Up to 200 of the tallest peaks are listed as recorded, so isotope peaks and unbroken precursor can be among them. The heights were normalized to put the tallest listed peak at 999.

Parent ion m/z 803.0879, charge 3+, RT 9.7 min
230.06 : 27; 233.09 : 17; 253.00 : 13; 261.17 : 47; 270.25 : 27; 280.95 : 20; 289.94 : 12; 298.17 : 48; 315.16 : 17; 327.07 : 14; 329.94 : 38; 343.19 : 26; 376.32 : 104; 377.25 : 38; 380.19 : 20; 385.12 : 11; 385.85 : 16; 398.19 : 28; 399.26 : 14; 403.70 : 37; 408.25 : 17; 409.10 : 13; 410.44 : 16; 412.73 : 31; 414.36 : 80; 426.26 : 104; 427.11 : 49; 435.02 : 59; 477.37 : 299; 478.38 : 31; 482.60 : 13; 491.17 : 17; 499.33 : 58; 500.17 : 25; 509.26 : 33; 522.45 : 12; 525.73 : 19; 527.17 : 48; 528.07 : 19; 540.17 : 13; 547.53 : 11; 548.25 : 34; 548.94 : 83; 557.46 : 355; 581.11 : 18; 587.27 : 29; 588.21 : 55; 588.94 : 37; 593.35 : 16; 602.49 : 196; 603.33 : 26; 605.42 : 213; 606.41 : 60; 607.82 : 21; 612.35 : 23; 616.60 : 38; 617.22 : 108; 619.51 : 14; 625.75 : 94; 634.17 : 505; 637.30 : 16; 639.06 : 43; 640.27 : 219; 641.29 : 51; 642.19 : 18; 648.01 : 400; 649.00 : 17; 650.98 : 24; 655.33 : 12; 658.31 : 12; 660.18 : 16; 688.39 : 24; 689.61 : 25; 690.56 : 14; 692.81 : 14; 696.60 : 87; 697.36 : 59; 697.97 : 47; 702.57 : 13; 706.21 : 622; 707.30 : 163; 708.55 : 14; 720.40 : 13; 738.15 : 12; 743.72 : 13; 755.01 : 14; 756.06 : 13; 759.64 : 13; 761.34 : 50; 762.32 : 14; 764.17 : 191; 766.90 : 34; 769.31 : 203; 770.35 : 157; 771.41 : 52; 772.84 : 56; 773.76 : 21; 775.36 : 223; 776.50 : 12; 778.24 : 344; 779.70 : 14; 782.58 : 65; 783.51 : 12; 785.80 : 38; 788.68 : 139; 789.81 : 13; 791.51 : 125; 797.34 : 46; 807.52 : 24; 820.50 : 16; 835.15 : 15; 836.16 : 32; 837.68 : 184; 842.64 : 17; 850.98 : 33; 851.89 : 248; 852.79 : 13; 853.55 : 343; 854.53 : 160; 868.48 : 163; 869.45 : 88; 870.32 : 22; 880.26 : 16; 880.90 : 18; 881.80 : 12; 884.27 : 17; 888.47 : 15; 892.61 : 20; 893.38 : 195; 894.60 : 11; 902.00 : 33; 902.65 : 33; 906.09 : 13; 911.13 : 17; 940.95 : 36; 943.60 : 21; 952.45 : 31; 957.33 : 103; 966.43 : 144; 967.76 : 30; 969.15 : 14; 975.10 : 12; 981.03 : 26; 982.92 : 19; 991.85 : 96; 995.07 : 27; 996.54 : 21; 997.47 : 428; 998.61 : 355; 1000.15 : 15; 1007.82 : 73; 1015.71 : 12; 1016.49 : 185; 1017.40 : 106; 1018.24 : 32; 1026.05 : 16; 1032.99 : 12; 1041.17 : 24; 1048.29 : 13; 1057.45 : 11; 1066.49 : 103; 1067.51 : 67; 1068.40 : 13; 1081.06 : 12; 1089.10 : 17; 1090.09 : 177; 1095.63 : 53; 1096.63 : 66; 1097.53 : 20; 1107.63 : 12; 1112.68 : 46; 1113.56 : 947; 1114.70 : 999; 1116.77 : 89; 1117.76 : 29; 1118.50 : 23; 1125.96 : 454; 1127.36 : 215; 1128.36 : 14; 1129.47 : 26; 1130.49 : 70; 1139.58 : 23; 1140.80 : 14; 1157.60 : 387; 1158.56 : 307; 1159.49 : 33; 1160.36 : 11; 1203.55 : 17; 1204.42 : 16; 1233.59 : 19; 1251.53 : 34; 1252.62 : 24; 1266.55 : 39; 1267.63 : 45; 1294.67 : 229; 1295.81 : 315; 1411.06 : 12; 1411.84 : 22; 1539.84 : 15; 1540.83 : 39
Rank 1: (tmt)-PVTNQVEC(cam)HPYFTQTK(tmt) - 0.99
Theoretical neutral mass: 2406.2408 Da
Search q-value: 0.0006
Source protein: Aldo-keto reductase family 1 member D1 (Akr1d1, Q8VCX1)
Protein's organism: Mus musculus
Precursor neutral mass: 2406.242 Da
Residues the ladder does not order: N4-V6
Fragment assignments: 376.32 (y1+), 377.25 (y1+ iso1), 426.26 (b2+), 477.37 (y2+), 478.38 (y2+ iso1), 557.46 (y7++), 605.42 (y3+), 606.41 (y3+ iso1), 625.75 (y8++), 648.01 (b9++), 696.60 (b10++), 706.21 (y9++), 778.24 (b11++), 851.89 (b12++), 853.55 (y5+), 854.53 (y5+ iso1), 868.48 (b6+), 869.45 (b6+ iso1), 902.00 (b13++), 940.95 (y13++), 966.43 (b14++), 991.85 (y14++), 997.47 (b7+), 1016.49 (y6+ or b15++), 1041.17 (y15++), 1095.63 (y7-H2O+), 1096.63 (y7-NH3+), 1097.53 (y7-NH3+ iso1), 1113.56 (y7+), 1139.58 (b8-H2O+), 1157.60 (b8+), 1158.56 (b8+ iso1), 1294.67 (b9+)

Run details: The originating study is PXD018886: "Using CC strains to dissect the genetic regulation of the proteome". The sample material stems from Mus musculus. Liver lysed in urea/EPPS, reduced, alkylated, Lys-C/trypsin digested, TMT11plex labelled with pooled reference channel, basic pH reversed-phase fractionation (12 of 24 fractions), nanoLC on Accucore C18, Orbitrap Fusion Lumos SPS-MS3. Sample details: material: liver; strain: Collaborative Cross inbred strains (mixed); mixed: 10 Collaborative Cross mice of both sexes plus pooled reference channel. The enzyme used for digestion was trypsin. Data were collected with CID fragmentation on Orbitrap Fusion Lumos. Low-resolution MS/MS; allow 0.5 m/z on fragment masses.